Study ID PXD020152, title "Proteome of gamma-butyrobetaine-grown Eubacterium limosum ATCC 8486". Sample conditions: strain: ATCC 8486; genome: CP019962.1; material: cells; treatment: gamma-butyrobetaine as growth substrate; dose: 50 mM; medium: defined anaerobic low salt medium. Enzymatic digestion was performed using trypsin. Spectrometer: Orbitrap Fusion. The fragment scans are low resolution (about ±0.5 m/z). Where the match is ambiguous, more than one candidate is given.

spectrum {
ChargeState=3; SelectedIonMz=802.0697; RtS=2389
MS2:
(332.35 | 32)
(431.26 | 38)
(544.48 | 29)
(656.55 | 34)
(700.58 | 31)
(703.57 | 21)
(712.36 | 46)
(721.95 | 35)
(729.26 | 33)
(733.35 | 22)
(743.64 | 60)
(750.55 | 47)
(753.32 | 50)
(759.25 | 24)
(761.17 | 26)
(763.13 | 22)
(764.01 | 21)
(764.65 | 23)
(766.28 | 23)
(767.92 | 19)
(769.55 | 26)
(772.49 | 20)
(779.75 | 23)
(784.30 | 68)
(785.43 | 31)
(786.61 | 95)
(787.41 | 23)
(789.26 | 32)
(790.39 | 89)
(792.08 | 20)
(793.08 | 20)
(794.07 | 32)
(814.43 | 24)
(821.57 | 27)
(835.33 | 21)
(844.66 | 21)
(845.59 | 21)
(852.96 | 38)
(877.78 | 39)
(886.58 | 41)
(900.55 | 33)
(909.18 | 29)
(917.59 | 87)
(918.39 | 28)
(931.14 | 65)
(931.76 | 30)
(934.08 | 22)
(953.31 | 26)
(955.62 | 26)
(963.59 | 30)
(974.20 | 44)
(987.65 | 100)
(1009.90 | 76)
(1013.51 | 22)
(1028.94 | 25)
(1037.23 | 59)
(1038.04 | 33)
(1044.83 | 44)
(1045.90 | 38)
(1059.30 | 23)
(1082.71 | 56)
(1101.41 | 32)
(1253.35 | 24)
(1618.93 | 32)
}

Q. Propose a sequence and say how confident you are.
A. DSLAALEISEESEMIGNALVNAK [very strong, 99%]

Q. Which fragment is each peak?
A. 332.35 [y3], 431.26 [y4], 544.48 [y5], 729.26 [y7], 786.61 [y8], 852.96 [y16 2+], 917.59 [y17 2+], 974.20 [y18 2+], 1009.90 [y19 2+], 1044.83 [y20 2+], 1101.41 [y21 2+], 700.58 [b7], 900.55 [b9], 1618.93 [b15], 931.14 [b18 2+], 987.65 [b19 2+], 1037.23 [b20 2+], 769.55 [y8-NH3], 1013.51 [y10-NH3], 886.58 [b17-H2O 2+], 753.32 [b14 2+ or y14 2+], 787.41 [y8 isotope]

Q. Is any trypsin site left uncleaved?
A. Missed sites: 0.

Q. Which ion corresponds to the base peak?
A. The ion b19 2+ gives the peak at m/z 987.65; it corresponds to the first 19 residues (DSLAALEISEESEMIGNAL), charge 2+.

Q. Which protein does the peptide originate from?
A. NAD(P)-binding protein (PTZ04_05920, A0ABT5UP82), residues 924 to 946; number of other genes with the same peptide: 2.

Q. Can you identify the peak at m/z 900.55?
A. The peak at m/z 900.55 is assigned to b9, which represents the first 9 residues (DSLAALEIS), charge 1+.